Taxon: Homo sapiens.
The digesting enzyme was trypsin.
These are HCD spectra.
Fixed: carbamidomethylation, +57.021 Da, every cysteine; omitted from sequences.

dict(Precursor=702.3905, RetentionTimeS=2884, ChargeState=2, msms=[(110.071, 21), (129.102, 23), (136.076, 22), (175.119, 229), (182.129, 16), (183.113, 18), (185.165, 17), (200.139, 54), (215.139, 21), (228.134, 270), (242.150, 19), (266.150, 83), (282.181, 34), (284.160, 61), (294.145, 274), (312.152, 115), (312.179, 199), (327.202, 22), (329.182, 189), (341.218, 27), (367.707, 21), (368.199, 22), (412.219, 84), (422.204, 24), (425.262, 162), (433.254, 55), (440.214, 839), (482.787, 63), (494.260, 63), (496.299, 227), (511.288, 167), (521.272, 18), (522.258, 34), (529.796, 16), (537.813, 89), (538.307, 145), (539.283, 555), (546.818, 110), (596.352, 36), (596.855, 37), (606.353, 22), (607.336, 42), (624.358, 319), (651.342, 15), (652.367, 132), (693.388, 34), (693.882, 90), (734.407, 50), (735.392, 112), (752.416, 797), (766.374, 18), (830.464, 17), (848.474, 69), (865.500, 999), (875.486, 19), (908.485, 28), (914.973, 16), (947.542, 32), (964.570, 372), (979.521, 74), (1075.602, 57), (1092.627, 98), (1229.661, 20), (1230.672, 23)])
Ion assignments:
175.119 → y1 +R
312.179 → y2 +H
425.262 → y3 +L
496.299 → y4 +A
624.358 → y5 +Q
752.416 → y6 +Q
865.500 → y7 +I
433.254 → y7++
964.570 → y8 +V
482.787 → y8++
1092.627 → y9 +Q
546.818 → y9++
596.352 → y10++ +V
312.152 → b3 +(-17.03)-QTV
440.214 → b4 +Q
539.283 → b5 +V
652.367 → b6 +I
908.485 → b8 +QQ
979.521 → b9 +A
1229.661 → b11 +LH
607.336 → y5-NH3
735.392 → y6-NH3
368.199 → y6-NH3++
848.474 → y7-NH3
947.542 → y8-NH3
1075.602 → y9-NH3
538.307 → y9-NH3++
294.145 → b3-H2O
422.204 → b4-H2O
521.272 → b5-H2O
522.258 → b5-NH3
284.160 → a3
412.219 → a4
511.288 → a5
693.388 → prec-H2O++
693.882 → prec-NH3++
200.139 → VQ-CO internal
228.134 → VQ internal
242.150 → IQ internal
327.202 → VQV internal
329.182 → TVQ internal
341.218 → QVI internal
110.071 → H immonium
596.855 → y10++ iso1
1230.672 → b11 iso1
Likeliest peptide: (-17.03)-QTVQVIQQALHR
Confidence in the match: 99%
Other contenders: none
PTMs: cyclisation to pyroglutamate on the N-terminus | Error: -1.2 ppm | Matched intensity: 93% | Bond coverage: 10 of 11 | From protein: Polyhomeotic-like protein 2 (PHC2, Q8IXK0) | Taxon: Homo sapiens | Neutral mass: 1402.766 Da